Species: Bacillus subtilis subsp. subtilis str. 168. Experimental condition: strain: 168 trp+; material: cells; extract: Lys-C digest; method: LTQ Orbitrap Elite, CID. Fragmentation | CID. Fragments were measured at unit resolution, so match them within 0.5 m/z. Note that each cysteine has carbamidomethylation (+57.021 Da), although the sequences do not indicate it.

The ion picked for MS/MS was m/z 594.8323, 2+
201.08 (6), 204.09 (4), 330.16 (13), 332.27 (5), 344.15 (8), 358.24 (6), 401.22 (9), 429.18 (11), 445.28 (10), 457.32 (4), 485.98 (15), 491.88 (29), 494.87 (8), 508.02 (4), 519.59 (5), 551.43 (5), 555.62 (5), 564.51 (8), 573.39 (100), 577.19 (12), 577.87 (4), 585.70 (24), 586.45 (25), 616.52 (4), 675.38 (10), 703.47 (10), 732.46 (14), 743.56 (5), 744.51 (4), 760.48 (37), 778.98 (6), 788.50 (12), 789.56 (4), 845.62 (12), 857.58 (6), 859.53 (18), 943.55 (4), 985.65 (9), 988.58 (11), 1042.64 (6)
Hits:
1) SIEVGSK(+43.01)LQGK 0.85
Modified residues: carbamylation on K7; Molecular formula: C50H89N15O18; Precursor mass error: -0.8 ppm; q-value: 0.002; From protein: Uncharacterized protein YabR (yabR, P37560); Organism: Bacillus subtilis; Order taken from the database: none
Peak labels: {"b(2)+": 201.08, "y(2)+": 204.09, "b(3)+": 330.16, "y(3)+": 332.27, "a(4)+": 401.22, "b(4)+": 429.18, "y(4)+": 445.28, "y(9)++": 494.87, "y(10)++": 551.43, "b(6)+": 573.39, "p-H2O++": 585.70, "y(5)+": 616.52, "y(6)+": 703.47, "y(7)-NH3+": 743.56, "y(7)+": 760.48, "b(8)+": 857.58, "y(8)+": 859.53, "b(9)+": 985.65, "y(9)+": 988.58, "b(10)+": 1042.64}